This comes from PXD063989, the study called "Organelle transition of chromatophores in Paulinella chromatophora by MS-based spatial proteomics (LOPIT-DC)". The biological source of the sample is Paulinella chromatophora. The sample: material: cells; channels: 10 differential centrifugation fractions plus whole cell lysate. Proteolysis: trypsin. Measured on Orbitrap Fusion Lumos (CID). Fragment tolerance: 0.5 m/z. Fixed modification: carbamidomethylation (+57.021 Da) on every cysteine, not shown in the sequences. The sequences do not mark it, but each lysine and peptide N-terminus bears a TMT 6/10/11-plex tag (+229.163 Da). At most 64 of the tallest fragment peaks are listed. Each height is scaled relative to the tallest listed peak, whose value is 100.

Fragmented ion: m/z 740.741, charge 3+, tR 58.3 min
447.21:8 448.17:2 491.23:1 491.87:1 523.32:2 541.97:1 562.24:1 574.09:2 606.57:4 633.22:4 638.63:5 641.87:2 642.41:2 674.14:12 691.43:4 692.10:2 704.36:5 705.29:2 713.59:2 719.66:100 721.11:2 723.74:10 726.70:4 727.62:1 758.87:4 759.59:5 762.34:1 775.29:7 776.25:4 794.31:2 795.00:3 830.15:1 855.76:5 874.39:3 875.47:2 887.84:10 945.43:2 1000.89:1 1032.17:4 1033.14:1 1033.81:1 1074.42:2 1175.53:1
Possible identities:
1) M[Oxidation]KTPLTEAVAAADSQGR (99%)
Formula: C88[13C]8H164N24[15N]2O31S
Calculated monoisotopic mass: 2219.1986 Da
Share of listed intensity explained: 32%
Bonds covered: 7 of 16
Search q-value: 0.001
Precursor neutral mass: 2219.201 Da
Residues whose order the peaks leave open: M1-L5, T6-E7, A12-D13, S14-R17
Labelled peaks:
447.21 8 y4
448.17 2 y4 M+1
491.23 1 n/a
491.87 1 n/a
523.32 2 n/a
541.97 1 n/a
562.24 1 n/a
574.09 2 n/a
606.57 4 n/a
633.22 4 y6
638.63 5 n/a
641.87 2 n/a
642.41 2 n/a
674.14 12 b8²⁺
691.43 4 n/a
692.10 2 n/a
704.36 5 y7
705.29 2 y7 M+1
713.59 2 n/a
719.66 100 n/a
721.11 2 n/a
723.74 10 b9²⁺
726.70 4 n/a
727.62 1 n/a
758.87 4 b10²⁺
759.59 5 n/a
762.34 1 n/a
775.29 7 y8
776.25 4 y8 M+1
794.31 2 n/a
795.00 3 n/a
830.15 1 n/a
855.76 5 n/a
874.39 3 y9
875.47 2 y9 M+1
887.84 10 b13²⁺
945.43 2 y10
1000.89 1 n/a
1032.17 4 n/a
1033.14 1 n/a
1033.81 1 n/a
1074.42 2 n/a
1175.53 1 y12